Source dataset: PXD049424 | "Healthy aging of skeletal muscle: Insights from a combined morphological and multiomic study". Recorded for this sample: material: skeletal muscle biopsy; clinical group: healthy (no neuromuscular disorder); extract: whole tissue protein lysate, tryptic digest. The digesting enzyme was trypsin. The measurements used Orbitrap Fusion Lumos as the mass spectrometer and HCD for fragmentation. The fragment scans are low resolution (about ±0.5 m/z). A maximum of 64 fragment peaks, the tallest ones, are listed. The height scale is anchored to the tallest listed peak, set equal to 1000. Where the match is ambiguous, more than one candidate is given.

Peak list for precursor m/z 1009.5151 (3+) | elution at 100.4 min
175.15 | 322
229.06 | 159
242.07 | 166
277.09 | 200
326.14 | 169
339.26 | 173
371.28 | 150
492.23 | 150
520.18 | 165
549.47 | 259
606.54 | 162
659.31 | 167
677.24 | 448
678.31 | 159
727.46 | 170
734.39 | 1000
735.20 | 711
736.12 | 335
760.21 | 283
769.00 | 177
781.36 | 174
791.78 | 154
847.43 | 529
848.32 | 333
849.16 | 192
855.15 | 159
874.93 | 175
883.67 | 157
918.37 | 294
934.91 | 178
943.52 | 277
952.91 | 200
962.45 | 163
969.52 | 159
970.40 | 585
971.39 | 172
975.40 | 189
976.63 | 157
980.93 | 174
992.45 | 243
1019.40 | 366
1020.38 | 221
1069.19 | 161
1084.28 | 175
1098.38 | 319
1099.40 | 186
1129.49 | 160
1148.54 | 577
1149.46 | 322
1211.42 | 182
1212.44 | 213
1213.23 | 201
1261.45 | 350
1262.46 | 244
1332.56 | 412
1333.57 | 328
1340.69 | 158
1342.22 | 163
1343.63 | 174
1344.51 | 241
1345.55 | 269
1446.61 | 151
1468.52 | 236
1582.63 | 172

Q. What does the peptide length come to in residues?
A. Length: 27 residues.

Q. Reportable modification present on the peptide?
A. None.

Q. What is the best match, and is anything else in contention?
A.
- EEREDTPIQLQELLALETALGGQCVDR, 0.99

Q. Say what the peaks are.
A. 175.15 [y(1)] | 339.26 [y(6)^2] | 492.23 [y(4)] | 606.54 [b(10)^2] | 659.31 [b(5) or y(6)-H2O] | 677.24 [y(6)] | 678.31 [y(6) 13C] | 734.39 [y(7)] | 760.21 [b(6)] | 791.78 [b(13)^2] | 847.43 [y(8)] | 848.32 [y(8) 13C] | 883.67 [b(15)^2] | 918.37 [y(9)] | 970.40 [b(8)] | 971.39 [b(8) 13C] | 1019.40 [y(10)] | 1020.38 [y(10) 13C] | 1098.38 [b(9)] | 1099.40 [b(9) 13C] | 1148.54 [y(11)] | 1149.46 [y(11) 13C] | 1211.42 [b(10)] | 1261.45 [y(12)] | 1262.46 [y(12) 13C] | 1332.56 [y(13)] | 1333.57 [y(13) 13C] | 1468.52 [b(12)]

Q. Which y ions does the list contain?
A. y1, y4, y6, y7, y8, y9, y10, y11, y12 and y13.

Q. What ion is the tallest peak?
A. m/z 734.39: y(7), the last 7 residues (GGQCVDR), charge 1+.

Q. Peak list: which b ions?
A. b6, b8, b9, b10, b12, b13 and b15.

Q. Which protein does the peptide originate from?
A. Telethonin (TCAP, O15273), residues 104 to 130.